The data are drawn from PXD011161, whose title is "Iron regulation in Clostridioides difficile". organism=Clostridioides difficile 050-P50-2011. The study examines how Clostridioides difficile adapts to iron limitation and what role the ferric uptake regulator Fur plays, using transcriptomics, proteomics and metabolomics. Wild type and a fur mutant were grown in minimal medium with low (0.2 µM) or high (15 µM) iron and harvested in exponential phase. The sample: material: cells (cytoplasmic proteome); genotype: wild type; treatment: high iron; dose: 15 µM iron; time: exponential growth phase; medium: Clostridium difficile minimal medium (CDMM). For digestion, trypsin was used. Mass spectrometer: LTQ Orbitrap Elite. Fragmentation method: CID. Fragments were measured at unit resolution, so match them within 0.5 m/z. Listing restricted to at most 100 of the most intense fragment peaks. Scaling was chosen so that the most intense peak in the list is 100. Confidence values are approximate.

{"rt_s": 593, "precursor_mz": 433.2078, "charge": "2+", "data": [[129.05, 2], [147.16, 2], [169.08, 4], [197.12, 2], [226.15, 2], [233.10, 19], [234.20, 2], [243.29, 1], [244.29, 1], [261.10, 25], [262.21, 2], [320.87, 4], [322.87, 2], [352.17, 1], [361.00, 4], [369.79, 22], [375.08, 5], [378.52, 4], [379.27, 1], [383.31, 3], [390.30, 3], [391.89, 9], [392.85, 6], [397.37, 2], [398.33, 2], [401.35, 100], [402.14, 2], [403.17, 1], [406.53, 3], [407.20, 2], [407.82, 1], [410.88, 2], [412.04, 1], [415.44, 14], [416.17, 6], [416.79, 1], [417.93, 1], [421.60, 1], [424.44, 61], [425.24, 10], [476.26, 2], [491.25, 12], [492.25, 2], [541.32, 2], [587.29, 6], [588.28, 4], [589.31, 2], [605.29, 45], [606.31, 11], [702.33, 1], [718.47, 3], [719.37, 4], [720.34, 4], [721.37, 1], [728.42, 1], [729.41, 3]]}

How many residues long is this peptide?
Number of residues: 7.

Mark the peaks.
390.30 = y3, 491.25 = y4, 605.29 = y5, 718.47 = y6, 375.08 = b3, 719.37 = b6, 233.10 = a2, 261.10 = b2 or y2, 424.44 = precursor-H2O++, 492.25 = y4 iso1, 606.31 = y5 iso1

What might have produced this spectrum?
M[Oxidation]LNTENK (99%)

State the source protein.
Phosphoribosylformylglycinamidine synthase (purL, A0AAX3H3P0), residues 1 to 7 (not unique: other genes encoding it, 1).

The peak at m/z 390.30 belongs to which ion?
m/z 390.30 represents y3, namely the last 3 residues (ENK), charge 1+.